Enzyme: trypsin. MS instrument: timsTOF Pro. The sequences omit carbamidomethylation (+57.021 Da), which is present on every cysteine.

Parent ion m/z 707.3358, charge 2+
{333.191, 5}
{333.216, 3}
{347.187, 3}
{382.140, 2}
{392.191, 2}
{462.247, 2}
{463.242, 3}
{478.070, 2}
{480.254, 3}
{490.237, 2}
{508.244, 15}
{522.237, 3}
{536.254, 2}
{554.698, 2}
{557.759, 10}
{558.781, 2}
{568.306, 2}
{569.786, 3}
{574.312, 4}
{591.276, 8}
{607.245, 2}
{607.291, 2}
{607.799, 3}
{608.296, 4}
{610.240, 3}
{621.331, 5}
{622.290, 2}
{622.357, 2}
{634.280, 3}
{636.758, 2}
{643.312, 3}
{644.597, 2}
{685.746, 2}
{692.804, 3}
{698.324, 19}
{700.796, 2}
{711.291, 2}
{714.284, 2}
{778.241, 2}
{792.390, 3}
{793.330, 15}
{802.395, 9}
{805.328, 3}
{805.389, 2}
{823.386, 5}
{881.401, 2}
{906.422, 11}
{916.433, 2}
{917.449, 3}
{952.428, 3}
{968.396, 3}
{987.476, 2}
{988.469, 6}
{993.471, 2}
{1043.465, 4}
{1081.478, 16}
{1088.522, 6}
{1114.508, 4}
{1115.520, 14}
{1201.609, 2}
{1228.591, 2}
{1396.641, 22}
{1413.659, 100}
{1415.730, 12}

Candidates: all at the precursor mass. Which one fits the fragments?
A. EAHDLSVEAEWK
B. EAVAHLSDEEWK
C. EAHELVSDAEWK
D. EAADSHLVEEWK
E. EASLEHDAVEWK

Candidate B. Count of matched b and y ions: 6 for A, 15 for B, 6 for C, 7 for D and 5 for E.

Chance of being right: 99%
Annotation: y2 = 333.191, a5 = 480.254, b5-H2O = 490.237, b5 = 508.244, y8++ = 522.237, y9++ = 557.759, y4 = 591.276, y10++ = 607.291, b6 = 621.331, b11++ = 634.280, precursor-H2O++ = 698.324, y6 = 793.330, b8-H2O = 805.389, b8 = 823.386, y7 = 906.422, b9 = 952.428, y8 = 1043.465, b10 = 1081.478, y9 = 1114.508, precursor = 1413.659